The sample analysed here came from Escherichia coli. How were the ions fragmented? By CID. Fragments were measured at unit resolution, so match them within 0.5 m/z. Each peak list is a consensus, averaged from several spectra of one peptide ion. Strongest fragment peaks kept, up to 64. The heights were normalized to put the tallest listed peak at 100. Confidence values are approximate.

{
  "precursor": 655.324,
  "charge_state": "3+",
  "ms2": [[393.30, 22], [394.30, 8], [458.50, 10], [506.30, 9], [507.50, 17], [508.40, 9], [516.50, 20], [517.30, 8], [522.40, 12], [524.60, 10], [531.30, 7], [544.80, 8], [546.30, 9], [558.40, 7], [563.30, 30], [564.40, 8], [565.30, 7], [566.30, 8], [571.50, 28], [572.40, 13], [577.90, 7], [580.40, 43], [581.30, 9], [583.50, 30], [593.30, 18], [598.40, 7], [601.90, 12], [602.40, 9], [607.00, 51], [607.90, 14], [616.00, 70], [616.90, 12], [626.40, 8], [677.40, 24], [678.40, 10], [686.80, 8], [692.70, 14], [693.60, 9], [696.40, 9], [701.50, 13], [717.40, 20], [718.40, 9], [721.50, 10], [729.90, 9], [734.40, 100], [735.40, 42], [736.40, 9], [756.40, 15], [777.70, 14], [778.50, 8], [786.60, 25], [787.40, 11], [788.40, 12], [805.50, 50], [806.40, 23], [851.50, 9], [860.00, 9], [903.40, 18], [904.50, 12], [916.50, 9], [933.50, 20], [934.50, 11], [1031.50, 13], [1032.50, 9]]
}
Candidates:
- TPHAWYFQQAGNGIFAR	0.99
Modifications: none
Molecular formula: C92H126N26O23
Theoretical neutral mass: 1962.9489 Da
Cleavages seen: 11 of 16
Source protein: Aspartate carbamoyltransferase catalytic subunit (pyrB, P0A786)
Position in protein: 281-297
Protein's organism: Escherichia coli
Fragment annotation: y3 +FAR = 393.30, y4 +I = 506.30, y5 +G = 563.30, y6 +N = 677.40, y7 +G = 734.40, y8 +A = 805.50, y9 +Q = 933.50, y10^2 +Q = 531.30, y12^2 +YF = 686.80, b5 = 593.30, b6 +Y = 756.40, b7 +F = 903.40, b8 +Q = 1031.50, b8^2 = 516.50, b9^2 +Q = 580.40, b10^2 +A = 616.00, b12^2 +GN = 701.50, b13^2 +G = 729.90, b14^2 +I = 786.60, b15^2 +F = 860.00, y5-NH3 = 546.30, y7-NH3 = 717.40, b10-H2O^2 = 607.00, y5+i = 564.40, y6+i = 678.40, y7-NH3+i = 718.40, y7+i = 735.40, y8+i = 806.40, b7+i = 904.50, y9+i = 934.50, b8+i = 1032.50